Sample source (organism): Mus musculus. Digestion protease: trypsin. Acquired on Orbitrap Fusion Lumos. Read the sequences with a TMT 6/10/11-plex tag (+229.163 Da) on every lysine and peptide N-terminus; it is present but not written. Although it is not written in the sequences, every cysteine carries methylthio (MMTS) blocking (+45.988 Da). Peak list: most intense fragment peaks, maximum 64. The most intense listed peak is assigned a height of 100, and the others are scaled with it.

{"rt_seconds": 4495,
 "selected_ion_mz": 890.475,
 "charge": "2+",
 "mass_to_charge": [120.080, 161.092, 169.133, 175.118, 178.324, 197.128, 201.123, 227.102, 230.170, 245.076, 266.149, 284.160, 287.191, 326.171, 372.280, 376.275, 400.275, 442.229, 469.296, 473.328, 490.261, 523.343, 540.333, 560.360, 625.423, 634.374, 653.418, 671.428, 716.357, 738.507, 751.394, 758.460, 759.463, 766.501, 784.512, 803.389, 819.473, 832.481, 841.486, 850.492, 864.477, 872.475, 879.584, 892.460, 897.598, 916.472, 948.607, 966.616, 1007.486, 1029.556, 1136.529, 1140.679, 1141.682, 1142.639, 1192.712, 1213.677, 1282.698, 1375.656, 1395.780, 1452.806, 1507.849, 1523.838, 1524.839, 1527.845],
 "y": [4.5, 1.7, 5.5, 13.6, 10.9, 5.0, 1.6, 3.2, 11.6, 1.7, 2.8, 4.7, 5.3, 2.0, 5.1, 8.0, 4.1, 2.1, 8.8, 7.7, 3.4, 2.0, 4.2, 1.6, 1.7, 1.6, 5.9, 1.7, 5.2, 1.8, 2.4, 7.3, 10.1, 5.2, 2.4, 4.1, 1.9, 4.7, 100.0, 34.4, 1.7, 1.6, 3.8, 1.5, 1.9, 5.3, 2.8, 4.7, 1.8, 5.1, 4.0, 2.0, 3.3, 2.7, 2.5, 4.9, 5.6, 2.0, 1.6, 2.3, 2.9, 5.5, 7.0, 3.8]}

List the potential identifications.
GIS[Phospho]ALLLSPEVTDR [very high]

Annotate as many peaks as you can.
175.12 (y1+), 201.12 (internal LS), 227.10 (internal PE), 230.17 (tag ion), 287.19 (b1+), 326.17 (internal PEV), 372.28 (a2+), 400.28 (b2+), 469.30 (b3-H3PO4+), 490.26 (y4+), 540.33 (b4-H3PO4+), 653.42 (b5-H3PO4+), 716.36 (y6+), 751.39 (b5+), 766.50 (b6-H3PO4+), 803.39 (y7+), 841.49 (precursor-H3PO4++), 864.48 (b6+), 879.58 (b7-H3PO4+), 916.47 (y8+), 966.62 (b8-H3PO4+), 1029.56 (y9+), 1142.64 (y10+), 1192.71 (b10-H3PO4+), 1213.68 (y11+), 1282.70 (y12-H3PO4+), 1395.78 (y13-H3PO4+), 1507.85 (b13-H3PO4+)

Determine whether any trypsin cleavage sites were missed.
None were missed.